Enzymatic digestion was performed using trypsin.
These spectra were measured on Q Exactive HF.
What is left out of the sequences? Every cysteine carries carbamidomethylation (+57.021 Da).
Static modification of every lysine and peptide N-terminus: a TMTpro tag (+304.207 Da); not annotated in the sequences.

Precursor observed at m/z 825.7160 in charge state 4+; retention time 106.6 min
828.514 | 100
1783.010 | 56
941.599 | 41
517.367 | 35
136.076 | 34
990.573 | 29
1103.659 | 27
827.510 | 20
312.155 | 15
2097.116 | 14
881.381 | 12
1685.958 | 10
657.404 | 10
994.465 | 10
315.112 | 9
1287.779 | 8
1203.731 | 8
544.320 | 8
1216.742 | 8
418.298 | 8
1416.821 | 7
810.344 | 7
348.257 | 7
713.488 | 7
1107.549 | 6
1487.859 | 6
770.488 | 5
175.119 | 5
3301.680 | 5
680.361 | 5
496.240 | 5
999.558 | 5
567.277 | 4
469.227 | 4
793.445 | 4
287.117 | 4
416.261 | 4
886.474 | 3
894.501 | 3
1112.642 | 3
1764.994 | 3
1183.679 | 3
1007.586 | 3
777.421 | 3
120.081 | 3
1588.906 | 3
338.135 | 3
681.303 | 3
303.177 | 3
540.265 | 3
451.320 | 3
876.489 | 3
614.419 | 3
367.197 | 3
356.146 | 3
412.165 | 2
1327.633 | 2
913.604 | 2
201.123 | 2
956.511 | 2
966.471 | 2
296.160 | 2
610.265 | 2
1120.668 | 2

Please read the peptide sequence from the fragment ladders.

For precursor m/z 825.7160 and charge 4+: neutral mass 3298.835 Da.

y series read C-terminus first; origin at water plus a proton (19.018):
y1 175.119: +156.101 = R
y2 303.177: +128.058 = Q
y3 416.261: +113.084 = L/I
y4 544.320: +128.059 = Q
y5 657.404: +113.084 = L/I
y6 770.488: +113.084 = L/I
y7 827.510: +57.022 = G
y8 990.573: +163.063 = Y
y9 1103.659: +113.086 = L/I
y10 1216.742: +113.083 = L/I
y11 1287.779: +71.037 = A
y12 1416.821: +129.042 = E
y13 1487.859: +71.038 = A
y14 1588.906: +101.047 = T
y15 1685.958: +97.052 = P
y16 1783.010: +97.052 = P
y(n) 2097.116: +314.106 = residues not identified by this step
Last y ion to whole peptide (MH+): 1202.73 = residues not identified by this step

The b series goes from the N-terminus, and its starting value is a proton (1.007):
b1 418.298: +417.291 = L/I with the terminal +304.21
b2 517.367: +99.069 = V
b3 614.419: +97.052 = P
b4 713.488: +99.069 = V
b5 828.514: +115.026 = D
b6 941.599: +113.085 = L/I
b8 1203.731: +262.132 = tentatively V + Y, order unknown

The steps fix LVPVDL[262.132][314.106]PPTAEALLYGLLQLQR, where a mass stands for residues that they leave open. Leu and Ile weigh the same, so both are written L.

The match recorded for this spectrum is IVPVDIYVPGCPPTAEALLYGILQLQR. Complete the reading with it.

262.132 Da is YV, whose residues add up to 262.132.
314.106 Da is PGC[Carbamidomethyl], whose residues add up to 314.105.
Peptide mass: 3298.832 Da (calculated).

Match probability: 99%
Assignments: immonium Y 136.076, y1 175.119, internal PPT 296.160, y2 303.177, internal PVD 312.155, internal PGC 315.112, internal PPTA 367.197, internal PGCP 412.165, y3 416.261, b1 418.298, internal PPTAE 496.240, b2 517.367, y4 544.320, internal PPTAEA 567.277, internal PGCPPT 610.265, b3 614.419, y5 657.404, b4 713.488, y6 770.488, y7 827.510, b5 828.514, a6 913.604, b6 941.599, y8 990.573, y9 1103.659, b8 1203.731, y10 1216.742, y11 1287.779, y12 1416.821, y13 1487.859, y14 1588.906, y15 1685.958, y16-H2O 1764.994, y16 1783.010, y19 2097.116